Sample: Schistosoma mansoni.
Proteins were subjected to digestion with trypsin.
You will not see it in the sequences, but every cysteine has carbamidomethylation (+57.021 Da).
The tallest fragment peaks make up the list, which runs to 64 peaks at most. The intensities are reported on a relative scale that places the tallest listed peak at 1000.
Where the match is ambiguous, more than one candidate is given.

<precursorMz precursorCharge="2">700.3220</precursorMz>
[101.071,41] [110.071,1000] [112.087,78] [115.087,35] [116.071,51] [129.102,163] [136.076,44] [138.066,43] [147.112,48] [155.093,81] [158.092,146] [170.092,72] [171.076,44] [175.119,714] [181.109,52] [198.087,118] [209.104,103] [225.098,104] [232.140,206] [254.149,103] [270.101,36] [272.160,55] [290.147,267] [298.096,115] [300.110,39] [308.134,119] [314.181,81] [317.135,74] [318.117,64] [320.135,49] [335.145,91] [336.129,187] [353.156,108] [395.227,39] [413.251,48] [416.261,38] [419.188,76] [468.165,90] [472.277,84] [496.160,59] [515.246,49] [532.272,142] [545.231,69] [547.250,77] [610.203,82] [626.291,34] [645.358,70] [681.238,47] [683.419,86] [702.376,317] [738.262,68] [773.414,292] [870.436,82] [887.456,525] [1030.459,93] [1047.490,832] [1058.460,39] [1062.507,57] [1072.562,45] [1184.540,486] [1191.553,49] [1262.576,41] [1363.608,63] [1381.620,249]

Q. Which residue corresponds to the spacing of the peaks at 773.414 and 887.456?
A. The peaks are 114.042 apart, matching asparagine (N) with residue mass 114.043.

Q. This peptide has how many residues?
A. 12 residues in total.

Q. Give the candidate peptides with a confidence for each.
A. QSHCNAGLLEDR
Probability correct: 0.99

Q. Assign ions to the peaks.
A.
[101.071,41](a1) [110.071,1000](imm(H)) [112.087,78](imm(R-NH3)) [115.087,35](none) [116.071,51](none) [129.102,163](none) [136.076,44](none) [138.066,43](none) [147.112,48](none) [155.093,81](none) [158.092,146](y1-NH3) [170.092,72](none) [171.076,44](none) [175.119,714](y1) [181.109,52](none) [198.087,118](b2-H2O) [209.104,103](none) [225.098,104](int. SH) [232.140,206](none) [254.149,103](none) [270.101,36](int. HC-CO) [272.160,55](none) [290.147,267](y2) [298.096,115](int. HC) [300.110,39](none) [308.134,119](none) [314.181,81](none) [317.135,74](none) [318.117,64](none) [320.135,49](none) [335.145,91](b3-H2O) [336.129,187](b3-NH3) [353.156,108](b3) [395.227,39](none) [413.251,48](none) [416.261,38](none) [419.188,76](y3) [468.165,90](none) [472.277,84](none) [496.160,59](b4-NH3) [515.246,49](y4-NH3) [532.272,142](y4) [545.231,69](none) [547.250,77](none) [610.203,82](b5-NH3) [626.291,34](none) [645.358,70](y5) [681.238,47](b6-NH3) [683.419,86](none) [702.376,317](y6) [738.262,68](b7-NH3) [773.414,292](y7) [870.436,82](y8-NH3) [887.456,525](y8) [1030.459,93](y9-NH3) [1047.490,832](y9) [1058.460,39](none) [1062.507,57](none) [1072.562,45](none) [1184.540,486](y10) [1191.553,49](none) [1262.576,41](none) [1363.608,63](none) [1381.620,249](none)

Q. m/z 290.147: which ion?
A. The peak at m/z 290.147 is assigned to y2, which represents the last 2 residues (DR), charge 1+.

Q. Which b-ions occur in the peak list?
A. b3.